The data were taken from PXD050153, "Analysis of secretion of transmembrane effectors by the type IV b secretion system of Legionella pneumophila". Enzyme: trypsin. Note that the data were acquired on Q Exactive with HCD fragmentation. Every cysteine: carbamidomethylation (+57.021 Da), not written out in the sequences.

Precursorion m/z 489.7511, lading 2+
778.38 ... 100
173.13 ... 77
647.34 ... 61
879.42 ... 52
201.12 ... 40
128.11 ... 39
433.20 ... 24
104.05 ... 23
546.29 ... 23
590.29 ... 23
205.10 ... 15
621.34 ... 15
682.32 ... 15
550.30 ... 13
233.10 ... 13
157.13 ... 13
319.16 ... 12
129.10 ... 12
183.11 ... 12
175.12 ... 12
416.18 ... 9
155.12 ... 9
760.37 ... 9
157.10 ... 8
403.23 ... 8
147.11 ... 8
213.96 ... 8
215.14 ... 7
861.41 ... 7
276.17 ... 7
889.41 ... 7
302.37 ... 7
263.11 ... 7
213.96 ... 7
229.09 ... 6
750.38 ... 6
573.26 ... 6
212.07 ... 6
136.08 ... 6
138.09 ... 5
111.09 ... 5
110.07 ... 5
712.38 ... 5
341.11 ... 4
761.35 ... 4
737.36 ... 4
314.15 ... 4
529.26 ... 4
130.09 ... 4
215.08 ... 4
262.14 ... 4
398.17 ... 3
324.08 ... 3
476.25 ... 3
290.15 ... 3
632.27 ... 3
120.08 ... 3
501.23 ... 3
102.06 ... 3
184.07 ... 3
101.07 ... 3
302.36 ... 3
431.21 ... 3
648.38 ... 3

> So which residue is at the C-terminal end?
The residue is lysine (K).

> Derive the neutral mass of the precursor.
First m/z − 1.00728, then × 2: 977.488 Da.

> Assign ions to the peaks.
147.11 y1 +K
262.14 y2 +D
319.16 y3 +G
647.34 y6 +TLN
778.38 y7 +M
879.42 y8 +T
201.12 b2 +VT
129.10 y1-H2O
130.09 y1-NH3
416.18 y4-NH3
529.26 y5-NH3
760.37 y7-H2O
761.35 y7-NH3
861.41 y8-H2O
431.21 y8-H2O 2+
183.11 b2-H2O
314.15 b3-H2O
173.13 a2
205.10 internal TM-CO
215.08 internal TM-H2O
215.14 internal TL
233.10 internal TM
104.05 imm M

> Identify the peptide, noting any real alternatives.
VTMTLNGDK
ID confidence: 0.99

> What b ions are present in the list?
b2.

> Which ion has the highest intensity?
The peak at m/z 778.38 is assigned to y7, which represents the last 7 residues (MTLNGDK), charge 1+.